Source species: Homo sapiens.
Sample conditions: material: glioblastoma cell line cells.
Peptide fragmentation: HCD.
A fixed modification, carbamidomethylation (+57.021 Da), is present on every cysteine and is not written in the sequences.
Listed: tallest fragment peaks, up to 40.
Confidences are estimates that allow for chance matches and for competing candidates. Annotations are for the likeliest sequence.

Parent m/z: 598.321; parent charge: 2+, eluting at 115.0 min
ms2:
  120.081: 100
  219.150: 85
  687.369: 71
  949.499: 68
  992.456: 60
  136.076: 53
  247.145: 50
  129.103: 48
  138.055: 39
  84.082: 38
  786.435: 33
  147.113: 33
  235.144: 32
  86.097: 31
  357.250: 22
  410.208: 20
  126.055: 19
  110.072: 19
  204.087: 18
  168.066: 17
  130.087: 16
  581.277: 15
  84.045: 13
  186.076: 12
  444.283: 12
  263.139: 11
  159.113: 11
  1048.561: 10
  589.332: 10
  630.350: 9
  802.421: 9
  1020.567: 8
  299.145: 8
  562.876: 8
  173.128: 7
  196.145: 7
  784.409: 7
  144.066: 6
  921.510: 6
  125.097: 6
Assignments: {"Imm-E-18": 84.045, "Imm-K-17": 84.082, "Imm-L/I": 86.097, "Imm-F": 120.081, "y1-18": 129.103, "y1-17": 130.087, "Imm-Y": 136.076, "y1": 147.113, "a2": 219.150, "internal-VY-28": 235.144, "b2": 247.145, "internal-VY": 263.139, "y3": 357.250, "b3": 410.208, "y4": 444.283, "y6": 630.350, "y7": 687.369, "y8": 786.435, "y9": 949.499, "y10": 1048.561}
Peptide matches:
1. FVYVGGESPLK (prob. 99%)
Elemental formula: C57H86N12O16
Monoisotopic mass: 1194.6285 Da
Share of listed intensity explained: 72%
Precursor neutral mass: 1194.627 Da